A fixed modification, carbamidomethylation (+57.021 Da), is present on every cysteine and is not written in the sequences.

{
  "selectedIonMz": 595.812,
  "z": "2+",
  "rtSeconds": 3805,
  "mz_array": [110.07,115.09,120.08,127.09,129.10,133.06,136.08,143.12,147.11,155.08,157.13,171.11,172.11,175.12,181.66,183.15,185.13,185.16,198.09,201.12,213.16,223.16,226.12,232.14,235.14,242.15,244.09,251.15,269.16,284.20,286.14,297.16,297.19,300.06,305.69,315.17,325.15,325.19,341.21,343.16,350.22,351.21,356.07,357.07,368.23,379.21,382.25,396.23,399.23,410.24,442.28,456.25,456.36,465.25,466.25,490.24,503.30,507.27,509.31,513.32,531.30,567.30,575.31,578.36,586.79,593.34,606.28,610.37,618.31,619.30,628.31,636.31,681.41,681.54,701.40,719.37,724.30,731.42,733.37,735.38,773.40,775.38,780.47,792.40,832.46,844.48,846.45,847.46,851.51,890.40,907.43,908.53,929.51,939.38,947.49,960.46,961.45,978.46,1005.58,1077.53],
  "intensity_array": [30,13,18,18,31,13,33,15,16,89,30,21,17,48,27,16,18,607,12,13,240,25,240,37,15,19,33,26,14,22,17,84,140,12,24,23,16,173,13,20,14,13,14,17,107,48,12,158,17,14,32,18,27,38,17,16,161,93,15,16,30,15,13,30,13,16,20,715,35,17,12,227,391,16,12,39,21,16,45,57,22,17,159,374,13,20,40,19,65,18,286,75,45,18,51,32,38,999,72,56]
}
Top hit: LVADGVEQFGR
Est. probability: 0.99
Not ruled out: none found
PTMs: none
Molecular formula: C52H83N15O17
Organism: Mycobacterium tuberculosis
Observed mass: 1189.609 Da
Marked peaks: 120.08 = imm(F) | 143.12 = int(VA-CO) | 171.11 = int(VA) | 175.12 = y1+ | 185.16 = a2+ | 213.16 = b2+ | 232.14 = y2+ | 244.09 = int(ADG) | 284.20 = b3+ | 286.14 = int(VAD) | 343.16 = int(VADG) | 379.21 = y3+ | 399.23 = b4+ | 456.25 = b5+ | 490.24 = y4-NH3+ | 507.27 = y4+ | 636.31 = y5+ | 735.38 = y6+ | 775.38 = y7-NH3+ | 792.40 = y7+ | 890.40 = y8-NH3+ | 907.43 = y8+ | 960.46 = y9-H2O+ | 961.45 = y9-NH3+ | 978.46 = y9+ | 1077.53 = y10+
Probably mixed in: LAPGAVAPAPLGR, 2+, precursor 595.36. Ions: 410.24 = b5+ | 442.28 = y4+ | 509.31 = b6+ | 513.32 = y5+ | 610.37 = y6+ | 681.41 = y7+ | 780.47 = y8+ | 851.51 = y9+ | 908.53 = y10+ | 1005.58 = y11+

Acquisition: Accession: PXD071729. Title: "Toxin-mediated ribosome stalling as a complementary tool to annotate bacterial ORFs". The sample was taken from Mycobacterium tuberculosis H37Rv. Enzyme used for proteolysis: trypsin. Instrument for these spectra: Orbitrap Eclipse.